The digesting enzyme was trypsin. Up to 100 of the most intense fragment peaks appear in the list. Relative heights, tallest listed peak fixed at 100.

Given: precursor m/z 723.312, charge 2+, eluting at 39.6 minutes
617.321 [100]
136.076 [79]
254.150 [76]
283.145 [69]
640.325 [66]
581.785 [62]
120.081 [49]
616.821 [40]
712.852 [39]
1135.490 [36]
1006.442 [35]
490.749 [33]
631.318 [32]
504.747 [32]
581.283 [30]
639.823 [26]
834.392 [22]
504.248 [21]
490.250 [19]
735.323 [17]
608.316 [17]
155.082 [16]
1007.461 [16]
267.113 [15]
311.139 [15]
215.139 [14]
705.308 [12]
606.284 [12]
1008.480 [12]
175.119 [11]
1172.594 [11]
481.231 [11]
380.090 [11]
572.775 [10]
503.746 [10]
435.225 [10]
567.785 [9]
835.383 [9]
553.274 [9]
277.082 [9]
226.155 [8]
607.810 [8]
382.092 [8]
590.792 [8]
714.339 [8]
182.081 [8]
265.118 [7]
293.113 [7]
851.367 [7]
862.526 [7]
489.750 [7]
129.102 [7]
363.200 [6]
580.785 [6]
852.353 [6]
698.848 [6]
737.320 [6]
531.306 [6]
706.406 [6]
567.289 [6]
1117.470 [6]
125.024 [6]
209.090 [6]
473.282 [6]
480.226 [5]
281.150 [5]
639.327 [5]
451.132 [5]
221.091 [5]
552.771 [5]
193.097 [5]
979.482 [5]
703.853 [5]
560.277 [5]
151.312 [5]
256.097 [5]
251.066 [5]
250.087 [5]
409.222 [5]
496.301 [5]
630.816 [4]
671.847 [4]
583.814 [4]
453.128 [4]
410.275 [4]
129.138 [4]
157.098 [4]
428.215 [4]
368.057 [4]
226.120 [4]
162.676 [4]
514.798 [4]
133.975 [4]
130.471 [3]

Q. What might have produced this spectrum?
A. FYEGDVENETSR
Estimated probability: 0.99
Close rivals: none close

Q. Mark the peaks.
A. immonium F at 120.081, immonium Y at 136.076, y1 at 175.119, a2 at 283.145, b2 at 311.139, y3 at 363.200, y5 at 606.284, y6 at 735.323, y7 at 834.392, y9 at 1006.442, y10-H2O at 1117.470, y10 at 1135.490

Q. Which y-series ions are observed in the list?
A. y1, y3, y5, y6, y7, y9 and y10.

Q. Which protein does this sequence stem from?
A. Organic solvent tolerance-like N-terminal domain-containing protein (GCM10007049_21740, A0A918UR25, Echinicola pacifica), residues 228 to 239.

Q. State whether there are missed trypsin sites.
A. No missed sites.